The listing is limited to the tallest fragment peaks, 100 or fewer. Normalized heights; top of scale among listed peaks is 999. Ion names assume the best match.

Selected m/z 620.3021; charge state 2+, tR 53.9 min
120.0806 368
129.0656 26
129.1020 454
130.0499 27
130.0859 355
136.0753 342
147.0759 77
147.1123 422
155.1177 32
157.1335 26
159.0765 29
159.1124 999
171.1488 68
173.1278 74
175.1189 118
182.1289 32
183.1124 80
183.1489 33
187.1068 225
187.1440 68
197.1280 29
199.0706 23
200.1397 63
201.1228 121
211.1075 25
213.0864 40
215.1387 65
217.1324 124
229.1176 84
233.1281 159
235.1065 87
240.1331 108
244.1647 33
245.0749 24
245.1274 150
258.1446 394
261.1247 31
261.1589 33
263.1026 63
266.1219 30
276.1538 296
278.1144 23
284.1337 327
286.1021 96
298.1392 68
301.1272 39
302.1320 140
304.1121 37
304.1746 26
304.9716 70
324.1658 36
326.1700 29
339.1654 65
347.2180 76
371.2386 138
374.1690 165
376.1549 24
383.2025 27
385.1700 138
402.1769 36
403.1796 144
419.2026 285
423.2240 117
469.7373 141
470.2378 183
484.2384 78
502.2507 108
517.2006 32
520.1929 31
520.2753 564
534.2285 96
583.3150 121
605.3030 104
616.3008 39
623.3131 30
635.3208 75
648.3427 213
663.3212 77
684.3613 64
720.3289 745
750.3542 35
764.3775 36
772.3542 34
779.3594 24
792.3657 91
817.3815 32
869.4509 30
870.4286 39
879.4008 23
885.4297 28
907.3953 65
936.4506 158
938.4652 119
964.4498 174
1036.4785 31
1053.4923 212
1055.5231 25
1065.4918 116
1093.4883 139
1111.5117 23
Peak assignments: 147.11 (y1 +K), 276.15 (y2 +E), 423.22 (y3 +F), 520.28 (y4 +P), 938.47 (y7 +FRD), 469.74 (y7^2+), 1053.49 (y8 +D), 187.11 (b2 +SV), 302.13 (b3 +D), 605.30 (b5 +FR), 720.33 (b6 +D), 817.38 (b7 +P), 964.45 (b8 +F), 1093.49 (b9 +E), 129.10 (y1-H2O), 130.09 (y1-NH3), 258.14 (y2-H2O), 1036.48 (y8-NH3), 159.11 (a2), 936.45 (a8), 1065.49 (a9), 213.09 (internal DP), 217.13 (internal PF-CO), 235.11 (internal DF-CO), 245.13 (internal PF), 263.10 (internal DF), 304.17 (internal FR), 374.17 (internal PFE), 419.20 (internal DFR), 534.23 (internal DFRD), 120.08 (imm(F))
Call: SVDFRDPFEK
Confidence in the match: 99%
Other contenders: none close
Error: -2.8 ppm | Intensity explained: 61% | Bonds covered: 7 of 9 | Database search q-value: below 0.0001 | Species: Mus musculus | Order not shown by the fragments: S1-V2, F4-R5

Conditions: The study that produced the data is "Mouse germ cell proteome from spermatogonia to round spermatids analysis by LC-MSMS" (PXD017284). The specimen is from Mus musculus. Recorded for this sample: material: male germ cells; time: round spermatids; fraction: fraction 1. Digestion of the proteins employed trypsin. Tandem mass spectra were obtained on Q Exactive HF by means of HCD fragmentation.